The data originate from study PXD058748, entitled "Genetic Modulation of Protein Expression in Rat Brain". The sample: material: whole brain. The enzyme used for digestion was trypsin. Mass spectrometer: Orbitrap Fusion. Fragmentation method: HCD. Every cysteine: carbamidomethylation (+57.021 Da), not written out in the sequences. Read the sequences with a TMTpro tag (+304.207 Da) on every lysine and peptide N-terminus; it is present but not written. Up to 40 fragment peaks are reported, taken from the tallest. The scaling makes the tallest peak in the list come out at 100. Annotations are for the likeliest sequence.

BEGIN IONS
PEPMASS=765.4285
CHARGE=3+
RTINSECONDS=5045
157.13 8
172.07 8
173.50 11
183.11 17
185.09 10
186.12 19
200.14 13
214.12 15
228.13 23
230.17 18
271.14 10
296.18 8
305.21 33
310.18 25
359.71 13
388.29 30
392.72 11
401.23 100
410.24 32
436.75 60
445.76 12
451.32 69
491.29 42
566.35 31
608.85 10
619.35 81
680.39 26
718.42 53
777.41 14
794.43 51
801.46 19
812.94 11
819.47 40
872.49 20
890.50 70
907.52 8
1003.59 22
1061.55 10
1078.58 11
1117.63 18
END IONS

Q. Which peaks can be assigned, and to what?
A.
mz,ion
451.32,y1 +K
566.35,y2 +D
680.39,y3 +N
794.43,y4 +N
907.52,y5 +I
1078.58,y7 +GN
491.29,b1 +W
619.35,b2 +Q
718.42,b3 +V
819.47,b4 +T
890.50,b5 +A
1003.59,b6 +I
1117.63,b7 +N
777.41,y4-NH3
1061.55,y7-NH3
801.46,b4-H2O
872.49,b5-H2O
172.07,internal GN
186.12,internal NV-CO
200.14,internal QV-CO
214.12,internal NV
228.13,internal QV
271.14,internal NVG
305.21,tag ion

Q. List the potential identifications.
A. WQVTAINVGNINNDK [confident]

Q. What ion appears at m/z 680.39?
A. m/z 680.39 is y3: the last 3 residues (NDK), charge 1+.